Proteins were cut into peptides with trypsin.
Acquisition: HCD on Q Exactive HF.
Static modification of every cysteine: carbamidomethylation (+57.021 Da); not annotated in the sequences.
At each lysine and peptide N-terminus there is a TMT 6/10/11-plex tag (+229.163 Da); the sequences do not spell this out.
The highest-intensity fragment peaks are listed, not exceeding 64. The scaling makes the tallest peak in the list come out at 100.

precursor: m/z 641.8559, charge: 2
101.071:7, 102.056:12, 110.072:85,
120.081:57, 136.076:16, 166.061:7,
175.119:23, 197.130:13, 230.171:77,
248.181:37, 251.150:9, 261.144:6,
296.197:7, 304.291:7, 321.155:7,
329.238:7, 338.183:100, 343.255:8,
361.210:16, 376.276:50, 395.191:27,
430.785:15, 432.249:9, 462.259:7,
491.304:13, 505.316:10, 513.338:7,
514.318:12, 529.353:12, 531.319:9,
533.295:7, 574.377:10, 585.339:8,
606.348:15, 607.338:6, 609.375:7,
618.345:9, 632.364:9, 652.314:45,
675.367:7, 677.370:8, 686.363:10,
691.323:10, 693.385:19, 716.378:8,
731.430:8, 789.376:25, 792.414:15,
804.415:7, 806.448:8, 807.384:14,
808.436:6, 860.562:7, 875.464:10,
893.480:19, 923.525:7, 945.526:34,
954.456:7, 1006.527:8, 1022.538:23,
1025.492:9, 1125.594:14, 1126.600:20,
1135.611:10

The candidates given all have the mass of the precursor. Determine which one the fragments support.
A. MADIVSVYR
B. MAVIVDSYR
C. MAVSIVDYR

Answer: C (MAVSIVDYR). In terms of matched b and y ions, the counts are 5 for A, 6 for B and 8 for C.

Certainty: firm
Peak labels: 338.183 y(2) | 230.171 cleaved tag | 945.526 b(7) | 175.119 y(1) | 361.210 b(1) | 136.076 Y immonium | 618.345 b(4) | 531.319 b(3) | 432.249 b(2) | 731.430 b(5) | 321.155 y(2)-NH3